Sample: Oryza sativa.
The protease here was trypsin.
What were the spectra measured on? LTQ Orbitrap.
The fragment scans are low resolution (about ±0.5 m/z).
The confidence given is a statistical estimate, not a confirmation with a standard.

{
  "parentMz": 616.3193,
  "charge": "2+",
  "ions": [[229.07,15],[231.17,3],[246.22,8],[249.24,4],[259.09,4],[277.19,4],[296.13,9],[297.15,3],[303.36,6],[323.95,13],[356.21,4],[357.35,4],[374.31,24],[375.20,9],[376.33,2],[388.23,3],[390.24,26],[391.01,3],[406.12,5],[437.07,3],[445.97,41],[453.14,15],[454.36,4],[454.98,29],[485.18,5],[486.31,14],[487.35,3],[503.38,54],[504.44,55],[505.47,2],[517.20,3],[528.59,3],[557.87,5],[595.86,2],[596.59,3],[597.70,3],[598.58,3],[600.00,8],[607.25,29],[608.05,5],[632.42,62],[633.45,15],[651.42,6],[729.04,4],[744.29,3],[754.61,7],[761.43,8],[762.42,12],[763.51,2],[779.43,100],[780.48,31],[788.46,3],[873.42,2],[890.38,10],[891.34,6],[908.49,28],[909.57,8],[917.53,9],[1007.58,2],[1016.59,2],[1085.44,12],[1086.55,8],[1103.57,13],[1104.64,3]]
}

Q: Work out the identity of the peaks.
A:
  303.36 y_2
  374.31 y_3
  503.38 y_4
  632.42 y_5
  779.43 y_6
  390.24 y_6^2+
  908.49 y_7
  454.98 y_7^2+
  1007.58 y_8
  504.44 y_8^2+
  323.95 b_3
  453.14 b_4
  1085.44 b_9
  356.21 y_3-18
  357.35 y_3-17
  486.31 y_4-17
  761.43 y_6-18
  762.42 y_6-17
  890.38 y_7-18
  445.97 y_7-18^2+
  1103.57 y_9-17
  296.13 a_3
  607.25 p-18^2+
  375.20 y_3 M+1
  487.35 y_4-17 M+1
  633.45 y_5 M+1
  763.51 y_6-17 M+1
  780.48 y_6 M+1
  891.34 y_7-18 M+1
  909.57 y_7 M+1
  1086.55 b_9 M+1
  1104.64 y_9-17 M+1

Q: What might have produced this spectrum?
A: {"(-17.03)-QLVEFEEARK": 0.99}

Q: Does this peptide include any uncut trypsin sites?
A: Count: 1. Location: after R9.

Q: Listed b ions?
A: b3, b4 and b9.

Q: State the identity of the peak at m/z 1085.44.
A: m/z 1085.44 represents b_9, namely the first 9 residues (QLVEFEEAR), charge 1+.